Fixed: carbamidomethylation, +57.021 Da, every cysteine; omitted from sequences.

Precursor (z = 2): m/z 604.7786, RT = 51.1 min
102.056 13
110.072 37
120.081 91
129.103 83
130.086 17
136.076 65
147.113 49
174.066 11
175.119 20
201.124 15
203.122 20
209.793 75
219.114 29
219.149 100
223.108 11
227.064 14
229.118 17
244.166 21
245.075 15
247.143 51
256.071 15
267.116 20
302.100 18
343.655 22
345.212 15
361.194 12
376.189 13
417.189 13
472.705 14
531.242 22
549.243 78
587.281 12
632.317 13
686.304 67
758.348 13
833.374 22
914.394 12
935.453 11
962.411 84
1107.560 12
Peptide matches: {"FVEFHGEGMR": 0.99}
Formula: C54H77N15O15S
Calculated monoisotopic mass: 1207.5444 Da
Mass error: -1.5 ppm
Matched intensity: 55%
Observed mass: 1207.543 Da
Annotated peaks:
a2: 219.15
F immonium: 120.08
y8: 962.41
y5: 549.24
y6: 686.30
b2: 247.14
H immonium: 110.07
y6(2+): 343.66
y7: 833.37
y9(2+): 531.24
y1: 175.12
VE internal: 229.12
VE-CO internal: 201.12
y8-H2O(2+): 472.71
E immonium: 102.06
y7(2+): 417.19
b3: 376.19

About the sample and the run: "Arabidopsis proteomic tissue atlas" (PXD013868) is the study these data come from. Sampled organism(s): Arabidopsis thaliana. Sample conditions: strain: Columbia-0; genotype: wild type. Proteins were digested with trypsin. Instrument: Q Exactive HF, HCD.